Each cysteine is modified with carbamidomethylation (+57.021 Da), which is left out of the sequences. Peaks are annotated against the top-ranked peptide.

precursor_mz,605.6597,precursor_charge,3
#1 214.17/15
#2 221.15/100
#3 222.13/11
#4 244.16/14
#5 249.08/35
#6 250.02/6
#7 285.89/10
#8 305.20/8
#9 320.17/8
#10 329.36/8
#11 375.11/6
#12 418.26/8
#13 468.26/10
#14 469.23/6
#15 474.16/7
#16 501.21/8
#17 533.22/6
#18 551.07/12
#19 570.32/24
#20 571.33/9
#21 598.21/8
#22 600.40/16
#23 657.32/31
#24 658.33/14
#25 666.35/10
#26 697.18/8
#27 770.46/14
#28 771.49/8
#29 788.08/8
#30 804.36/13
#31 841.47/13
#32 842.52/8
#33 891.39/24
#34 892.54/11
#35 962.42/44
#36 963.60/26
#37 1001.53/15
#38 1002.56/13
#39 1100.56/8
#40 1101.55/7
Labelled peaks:
a2: 214.17
y5(2+): 285.89
y6(2+): 329.36
b5-NH3: 468.26
y9(2+): 501.21
y10(2+): 551.07
y5: 570.32
y5 13C: 571.33
b6-H2O: 598.21
y11(2+): 600.40
y6: 657.32
y6 13C: 658.33
y12(2+): 666.35
y7: 770.46
y7 13C: 771.49
y8: 841.47
y8 13C: 842.52
y9: 1001.53
y10: 1100.56
Peptide candidates:
- QIGGEMVVCAISPAVKR	0.99
Modified residues: only the fixed ones | Chemical formula: C77H135N23O23S2 | Intensity explained: 39% | Backbone bonds with an ion: 8 of 16 | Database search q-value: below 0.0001 | Source protein: Anti-sigma F factor antagonist (spoIIAA, P10727) | Location: 73-89 | Neutral mass: 1813.957 Da

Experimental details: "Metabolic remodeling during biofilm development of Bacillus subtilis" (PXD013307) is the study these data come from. Taxon: Bacillus subtilis subsp. subtilis NCIB 3610 = ATCC 6051 = DSM 10. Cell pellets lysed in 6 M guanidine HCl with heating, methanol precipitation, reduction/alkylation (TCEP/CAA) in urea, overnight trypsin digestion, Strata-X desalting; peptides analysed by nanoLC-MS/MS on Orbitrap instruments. Sample details: strain: NCIB 3610; material: pellicle biofilm cells; time: 32 h. The proteins were cleaved with trypsin. Fragment ions were generated by HCD. Expect fragment mass errors of up to 0.5 m/z.